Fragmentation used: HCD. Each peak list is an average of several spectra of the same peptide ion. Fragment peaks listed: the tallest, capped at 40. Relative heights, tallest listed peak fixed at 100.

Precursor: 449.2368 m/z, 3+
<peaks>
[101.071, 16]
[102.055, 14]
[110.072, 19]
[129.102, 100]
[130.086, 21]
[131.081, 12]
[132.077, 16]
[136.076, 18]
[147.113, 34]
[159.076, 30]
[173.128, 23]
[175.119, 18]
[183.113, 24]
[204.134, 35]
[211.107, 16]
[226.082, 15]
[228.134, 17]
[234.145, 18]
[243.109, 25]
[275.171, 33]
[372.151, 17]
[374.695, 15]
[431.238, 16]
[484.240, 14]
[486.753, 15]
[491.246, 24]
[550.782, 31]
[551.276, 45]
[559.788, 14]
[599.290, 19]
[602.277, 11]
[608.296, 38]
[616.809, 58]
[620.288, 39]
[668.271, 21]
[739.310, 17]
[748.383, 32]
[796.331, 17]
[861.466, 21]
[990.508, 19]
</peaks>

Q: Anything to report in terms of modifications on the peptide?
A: No reportable modification.

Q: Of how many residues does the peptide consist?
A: It has 12 residues.

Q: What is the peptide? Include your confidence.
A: LNQEIKESEAGK (99%)

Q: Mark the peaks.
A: 147.11 y1+ | 204.13 y2+ | 275.17 y3+ | 491.25 y5+ | 620.29 y6+ | 748.38 y7+ | 374.70 y7++ | 861.47 y8+ | 431.24 y8++ | 990.51 y9+ | 559.79 y10++ | 616.81 y11++ | 228.13 b2+ | 129.10 y1-H2O+ | 130.09 y1-NH3+ | 602.28 y6-H2O+ | 486.75 y9-H2O++ | 550.78 y10-H2O++ | 551.28 y10-NH3++ | 608.30 y11-NH3++ | 211.11 b2-NH3+ | 243.11 NQ internal | 372.15 NQE internal | 101.07 Q immonium | 102.06 E immonium